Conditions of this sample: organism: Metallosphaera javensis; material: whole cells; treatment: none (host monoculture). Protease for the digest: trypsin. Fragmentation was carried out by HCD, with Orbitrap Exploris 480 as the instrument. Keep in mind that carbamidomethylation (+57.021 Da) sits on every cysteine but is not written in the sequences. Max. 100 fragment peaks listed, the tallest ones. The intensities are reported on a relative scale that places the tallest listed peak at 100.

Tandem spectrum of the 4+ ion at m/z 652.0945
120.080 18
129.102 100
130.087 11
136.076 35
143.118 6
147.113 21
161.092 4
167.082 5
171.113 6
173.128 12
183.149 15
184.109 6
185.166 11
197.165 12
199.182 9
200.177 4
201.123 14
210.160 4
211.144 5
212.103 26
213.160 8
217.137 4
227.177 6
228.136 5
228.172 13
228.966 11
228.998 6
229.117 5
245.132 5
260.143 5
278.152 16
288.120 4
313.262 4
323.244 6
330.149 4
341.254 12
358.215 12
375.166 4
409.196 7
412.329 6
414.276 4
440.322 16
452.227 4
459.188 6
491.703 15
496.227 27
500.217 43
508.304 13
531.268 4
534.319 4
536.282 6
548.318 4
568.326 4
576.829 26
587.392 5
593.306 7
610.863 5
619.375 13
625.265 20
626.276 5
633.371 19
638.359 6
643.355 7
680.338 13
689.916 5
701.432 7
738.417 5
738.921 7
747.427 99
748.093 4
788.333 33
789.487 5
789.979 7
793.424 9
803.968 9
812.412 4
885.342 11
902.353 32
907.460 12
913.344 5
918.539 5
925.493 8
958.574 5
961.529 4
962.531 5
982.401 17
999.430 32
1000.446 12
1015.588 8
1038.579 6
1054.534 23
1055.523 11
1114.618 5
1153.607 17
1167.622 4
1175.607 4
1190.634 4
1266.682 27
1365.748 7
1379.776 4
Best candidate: KVIVFNLSGHGLLDLPNYESMMK (confidence 99%)
PTMs: none | Molecular formula: C118H189N29O33S2 | Calculated mass: 2604.3444 Da | Error: +1.7 ppm | Explained intensity: 66% | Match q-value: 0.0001
Matched peaks: 120.080 -> imm. F | 129.102 -> y1-H2O | 130.087 -> y1-NH3 | 136.076 -> imm. Y | 143.118 -> internal GL-CO | 147.113 -> y1 | 171.113 -> internal GL | 173.128 -> internal LS-CO | 184.109 -> internal PN-CO | 185.166 -> internal VI-CO | 199.182 -> internal LL-CO | 200.177 -> a2 | 201.123 -> internal LS | 210.160 -> b2-H2O | 211.144 -> b2-NH3 | 212.103 -> internal PN | 213.160 -> internal VI | 227.177 -> internal LL | 228.136 -> internal NL | 228.172 -> b2 | 229.117 -> internal LD | 260.143 -> y2-H2O | 278.152 -> y2 | 313.262 -> a3 | 323.244 -> b3-H2O | 341.254 -> b3 | 375.166 -> internal PNY | 409.196 -> y3 | 412.329 -> a4 | 440.322 -> b4 | 491.703 -> y8-NH3^2+ | 496.227 -> y4 | 500.217 -> y8^2+ | 548.318 -> b10^2+ | 576.829 -> b11^2+ | 587.392 -> b5 | 625.265 -> y5 | 633.371 -> b12^2+ | 689.916 -> b13^2+ | 701.432 -> b6 | 738.417 -> b14-H2O^2+ | 738.921 -> b14-NH3^2+ | 747.427 -> b14^2+ | 788.333 -> y6 | 803.968 -> b15^2+ | 885.342 -> y7-NH3 | 958.574 -> b9 | 982.401 -> y8-NH3 | 999.430 -> y8